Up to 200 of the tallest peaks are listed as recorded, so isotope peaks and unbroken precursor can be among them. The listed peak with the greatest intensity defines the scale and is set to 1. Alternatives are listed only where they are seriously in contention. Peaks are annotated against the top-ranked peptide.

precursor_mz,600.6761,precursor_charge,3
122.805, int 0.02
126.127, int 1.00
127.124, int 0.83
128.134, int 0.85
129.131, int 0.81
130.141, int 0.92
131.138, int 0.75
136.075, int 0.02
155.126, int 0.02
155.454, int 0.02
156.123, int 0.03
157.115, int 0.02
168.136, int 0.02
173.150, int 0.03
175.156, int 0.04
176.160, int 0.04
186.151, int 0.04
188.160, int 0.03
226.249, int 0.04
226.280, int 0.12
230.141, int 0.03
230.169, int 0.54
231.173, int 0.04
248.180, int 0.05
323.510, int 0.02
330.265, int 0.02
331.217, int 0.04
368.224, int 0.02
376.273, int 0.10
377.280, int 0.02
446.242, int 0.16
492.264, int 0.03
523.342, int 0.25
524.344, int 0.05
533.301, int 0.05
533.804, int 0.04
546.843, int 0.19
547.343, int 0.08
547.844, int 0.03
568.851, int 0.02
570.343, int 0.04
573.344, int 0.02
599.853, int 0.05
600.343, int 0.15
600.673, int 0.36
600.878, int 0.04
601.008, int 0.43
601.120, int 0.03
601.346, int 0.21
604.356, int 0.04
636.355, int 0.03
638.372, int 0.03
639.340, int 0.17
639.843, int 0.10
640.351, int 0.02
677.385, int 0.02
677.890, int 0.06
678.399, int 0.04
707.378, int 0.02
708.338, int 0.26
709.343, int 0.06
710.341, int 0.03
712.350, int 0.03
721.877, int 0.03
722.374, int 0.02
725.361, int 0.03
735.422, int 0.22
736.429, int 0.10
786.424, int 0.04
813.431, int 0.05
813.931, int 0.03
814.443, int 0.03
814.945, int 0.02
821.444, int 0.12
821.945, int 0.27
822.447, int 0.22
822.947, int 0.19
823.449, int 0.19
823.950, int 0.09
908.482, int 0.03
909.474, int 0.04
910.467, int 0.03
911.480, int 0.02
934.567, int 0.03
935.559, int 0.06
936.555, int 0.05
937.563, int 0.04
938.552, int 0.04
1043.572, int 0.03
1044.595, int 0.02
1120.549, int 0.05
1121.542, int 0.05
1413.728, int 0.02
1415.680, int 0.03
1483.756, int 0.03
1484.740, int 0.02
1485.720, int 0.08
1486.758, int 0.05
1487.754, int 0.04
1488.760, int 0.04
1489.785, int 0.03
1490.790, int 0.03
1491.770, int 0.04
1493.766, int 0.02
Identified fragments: y(1) +K(tmt) = 376.273, y(2) +F = 523.342, y(3) +D = 638.372, y(4) +P = 735.422, y(5)++ +K(tmt) = 546.843, y(6)++ +D = 604.356, y(7)++ +F = 677.890, b(1) +(tmt)-T = 331.217, b(2) +D = 446.242, b(4) +FD = 708.338, b(5)++ +K(tmt) = 533.301, b(7)++ +PD = 639.340, prec+++ = 600.673, internal DK(tmt)P = 570.343, tag ion = 230.169, reporter ion = 126.127, reporter ion = 127.124, reporter ion = 128.134, reporter ion = 129.131, reporter ion = 130.141, reporter ion = 131.138, tag ion isotope = 231.173, y(1) isotope = 377.280, y(2) isotope = 524.344, b(5)++ isotope = 533.804, y(5)++ isotope = 547.343, y(5)++ 2nd isotope = 547.844, prec+++ isotope = 601.008, prec+++ 2nd isotope = 601.346, b(7)++ isotope = 639.843, b(7)++ 2nd isotope = 640.351, b(4) isotope = 709.343, b(4) 2nd isotope = 710.341, y(4) isotope = 736.429
Match: (tmt)-TDFDK(tmt)PDFK(tmt)
Chance of being right: 99%
Modified residues: a TMT 6/10/11-plex tag on the N-terminus, a TMT 6/10/11-plex tag on K5 and a TMT 6/10/11-plex tag on K9
Chemical formula: C75[13C]12H133N14[15N]3O23
Monoisotopic mass: 1799.0074 Da
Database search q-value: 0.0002
Species: Homo sapiens
Measured neutral mass: 1799.006 Da

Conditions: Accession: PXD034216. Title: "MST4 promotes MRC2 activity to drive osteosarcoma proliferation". Taxonomy: Homo sapiens. The enzyme used for digestion was trypsin. Setup: Orbitrap Fusion, HCD.